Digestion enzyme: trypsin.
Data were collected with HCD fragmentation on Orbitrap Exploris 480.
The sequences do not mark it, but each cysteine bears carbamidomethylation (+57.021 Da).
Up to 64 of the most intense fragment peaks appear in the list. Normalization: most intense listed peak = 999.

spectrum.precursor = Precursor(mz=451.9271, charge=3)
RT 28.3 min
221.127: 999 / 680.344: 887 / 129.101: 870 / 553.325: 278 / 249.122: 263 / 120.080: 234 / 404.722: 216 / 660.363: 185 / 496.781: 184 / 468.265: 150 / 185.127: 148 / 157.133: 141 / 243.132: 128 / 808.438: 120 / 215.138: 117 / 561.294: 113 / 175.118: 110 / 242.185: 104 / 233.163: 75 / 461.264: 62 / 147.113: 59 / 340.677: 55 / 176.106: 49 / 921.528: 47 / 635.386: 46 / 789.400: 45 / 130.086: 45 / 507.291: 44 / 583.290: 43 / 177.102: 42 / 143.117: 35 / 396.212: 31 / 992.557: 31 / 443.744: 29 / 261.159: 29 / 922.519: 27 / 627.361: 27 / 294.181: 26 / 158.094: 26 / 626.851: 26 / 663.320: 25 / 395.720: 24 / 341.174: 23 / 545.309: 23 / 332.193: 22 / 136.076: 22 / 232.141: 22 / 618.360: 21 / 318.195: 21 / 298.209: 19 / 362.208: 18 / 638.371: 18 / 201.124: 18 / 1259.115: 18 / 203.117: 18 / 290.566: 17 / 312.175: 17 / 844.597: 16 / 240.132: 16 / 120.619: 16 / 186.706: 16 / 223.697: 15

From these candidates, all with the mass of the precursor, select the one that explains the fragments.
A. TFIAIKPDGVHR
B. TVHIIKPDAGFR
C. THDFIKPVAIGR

The peptide is TFIAIKPDGVHR (A). Matches among the b and y ions: 15 for A, 4 for B and 3 for C.

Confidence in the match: confident, 99%
Fragment ions: 120.080 imm. F; 157.133 internal IA-CO; 158.094 y1-NH3; 175.118 y1; 185.127 internal IA; 221.127 a2; 233.163 internal FI-CO; 242.185 internal IK; 249.122 b2; 261.159 internal FI; 298.209 internal IAI; 312.175 y2; 332.193 internal FIA; 340.677 y6++; 362.208 b3; 395.720 y7-H2O++; 396.212 y7-NH3++; 404.722 y7++; 461.264 y8++; 468.265 y4; 496.781 y9++; 553.325 y10++; 583.290 y5; 663.320 y6-NH3; 680.344 y6; 808.438 y7; 921.528 y8; 992.557 y9